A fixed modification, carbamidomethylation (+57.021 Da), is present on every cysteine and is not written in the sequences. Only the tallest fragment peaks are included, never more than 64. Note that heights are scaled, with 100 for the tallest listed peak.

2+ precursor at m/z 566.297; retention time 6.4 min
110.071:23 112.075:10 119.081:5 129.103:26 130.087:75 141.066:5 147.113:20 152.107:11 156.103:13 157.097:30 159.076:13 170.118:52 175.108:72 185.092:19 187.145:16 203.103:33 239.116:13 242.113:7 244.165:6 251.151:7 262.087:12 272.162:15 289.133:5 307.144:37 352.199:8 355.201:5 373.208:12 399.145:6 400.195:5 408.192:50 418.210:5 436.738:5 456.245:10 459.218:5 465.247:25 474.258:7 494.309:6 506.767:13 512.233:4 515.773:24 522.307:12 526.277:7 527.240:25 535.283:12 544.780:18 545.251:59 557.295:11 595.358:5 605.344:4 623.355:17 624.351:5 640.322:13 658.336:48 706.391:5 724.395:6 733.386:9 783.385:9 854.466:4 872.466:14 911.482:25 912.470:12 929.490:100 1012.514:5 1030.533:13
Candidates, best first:
1. TTGK[hydroxyisobutyryl]LHTCK (0.90)
Bond coverage: 8 of 8; From protein: CaM kinase-like vesicle-associated protein (Camkv, Q3UHL1); Neutral mass: 1130.579 Da
Fragment matches: 110.07 immonium H; 129.10 y1-H2O; 130.09 y1-NH3; 141.07 internal TG-H2O; 147.11 y1; 159.08 internal TG; 175.11 a2; 185.09 b2-H2O; 203.10 b2; 239.12 internal HT; 242.11 b3-H2O; 244.17 internal GK[hydroxyisobutyryl]-CO; 251.15 internal LH; 262.09 internal TC; 272.16 internal GK[hydroxyisobutyryl]; 289.13 y2-H2O; 307.14 y2; 352.20 internal LHT; 355.20 internal TGK[hydroxyisobutyryl]-H2O; 373.21 internal TGK[hydroxyisobutyryl]; 399.15 internal HTC; 408.19 y3; 436.74 y6++; 456.25 b4-H2O; 465.25 y7++; 474.26 b4; 506.77 y8-H2O++; 512.23 internal LHTC; 515.77 y8++; 522.31 internal GK[hydroxyisobutyryl]LH; 527.24 y4-H2O; 545.25 y4; 557.30 p-H2O++; 640.32 y5-H2O; 658.34 y5; 706.39 b6-H2O; 724.40 b6; 872.47 y6; 911.48 y7-H2O; 912.47 y7-NH3; 929.49 y7; 1030.53 y8

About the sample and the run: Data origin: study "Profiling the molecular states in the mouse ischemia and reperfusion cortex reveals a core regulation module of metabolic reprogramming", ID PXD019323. Taxon: Mus musculus. Brain tissue lysed in 8 M urea, reduced, alkylated, trypsin digested; lactylpeptides enriched with pan anti-lactyllysine antibody beads; nanoLC (EASY-nLC 1000, 15 cm C18) on Q Exactive Plus, DDA top 12. The protease used was trypsin. The measurements used Q Exactive Plus as the mass spectrometer and HCD for fragmentation.